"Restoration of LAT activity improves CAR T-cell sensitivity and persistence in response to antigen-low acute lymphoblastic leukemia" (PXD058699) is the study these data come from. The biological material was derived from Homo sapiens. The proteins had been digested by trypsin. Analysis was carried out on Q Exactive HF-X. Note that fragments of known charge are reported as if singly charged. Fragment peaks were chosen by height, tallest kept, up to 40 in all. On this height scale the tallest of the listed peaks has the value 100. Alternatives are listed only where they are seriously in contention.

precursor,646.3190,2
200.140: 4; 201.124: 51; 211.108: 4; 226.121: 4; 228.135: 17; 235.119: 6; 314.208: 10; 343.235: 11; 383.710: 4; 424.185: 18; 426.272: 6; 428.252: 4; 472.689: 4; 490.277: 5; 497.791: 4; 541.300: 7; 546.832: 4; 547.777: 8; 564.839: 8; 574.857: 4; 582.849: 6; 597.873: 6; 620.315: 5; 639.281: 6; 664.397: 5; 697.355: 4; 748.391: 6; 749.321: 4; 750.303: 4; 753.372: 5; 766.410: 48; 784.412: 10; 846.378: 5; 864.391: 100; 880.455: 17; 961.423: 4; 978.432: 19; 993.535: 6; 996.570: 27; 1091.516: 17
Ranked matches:
  SLLNPQDT(+79.97)PVK (almost certain, 99%)
Modified residues: phosphorylation on T8
Monoisotopic mass: 1290.6221 Da
Intensity explained: 75%
Taxon: Homo sapiens
Observed mass: 1290.623 Da
Order not fixed by the main ion series: S1-L2, P5-Q6, D7-T8, P9-K11
Ions assigned: 200.140 = internal-LN-CO | 201.124 = b2 | 226.121 = internal-PQ | 228.135 = internal-LN | 314.208 = b3 | 343.235 = y3 | 383.710 = y7-H3PO4(2+) | 424.185 = y7-NH3(2+) | 426.272 = y4-H3PO4 | 428.252 = b4 | 541.300 = y5-H3PO4 | 639.281 = y5 | 749.321 = y6-H2O | 750.303 = y6-NH3 | 766.410 = y7-H3PO4 | 846.378 = y7-H2O | 864.391 = y7 | 880.455 = y8-H3PO4 | 978.432 = y8 | 993.535 = y9-H3PO4 | 1091.516 = y9